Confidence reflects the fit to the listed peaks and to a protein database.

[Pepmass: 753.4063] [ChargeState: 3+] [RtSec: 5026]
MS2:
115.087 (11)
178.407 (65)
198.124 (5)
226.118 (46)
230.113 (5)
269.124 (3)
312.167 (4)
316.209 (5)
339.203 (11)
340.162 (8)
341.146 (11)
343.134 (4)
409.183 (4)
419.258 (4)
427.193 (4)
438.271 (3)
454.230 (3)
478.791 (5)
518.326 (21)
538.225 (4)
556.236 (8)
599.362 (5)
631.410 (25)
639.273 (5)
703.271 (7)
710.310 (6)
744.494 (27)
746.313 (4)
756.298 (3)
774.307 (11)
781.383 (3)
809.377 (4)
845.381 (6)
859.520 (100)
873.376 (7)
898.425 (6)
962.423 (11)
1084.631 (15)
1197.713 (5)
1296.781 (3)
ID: [+304.2071]-NVLLDPQLVPGGGASEM[+15.9949]AVA, 60%; or [+304.2071]-NVLLDPQLVP[+15.9949]GGGASEMAVA, 30%
The peaks do not settle the modification site.
Species: Homo sapiens
Neutral mass: 2257.197 Da
Fragment annotation (top candidate):
mz,ion
962.423,y11
419.258,b1
518.326,b2
631.410,b3
744.494,b4
859.520,b5
1084.631,b7
1197.713,b8
1296.781,b9
898.425,y11-CH4SO
198.124,internal PQ-CO
226.118,internal PQ
269.124,internal PGGG
339.203,internal PQL
340.162,internal PGGGA
341.146,internal DPQ
427.193,internal PGGGAS
438.271,internal PQLV
454.230,internal LDPQ

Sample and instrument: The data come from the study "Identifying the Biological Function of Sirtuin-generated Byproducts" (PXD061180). The sample was prepared from Homo sapiens. Sample details: strain: HCT116; material: cell lysate; extract: soluble fraction after 48-58 °C heat gradient; multiplexed treatments: water control, O-acetyl-ADP-ribose, ADP-ribose, nicotinamide, NAD, AMP (1 mM each). Cleaved with trypsin. Instrument and fragmentation method: Orbitrap Fusion Lumos, HCD.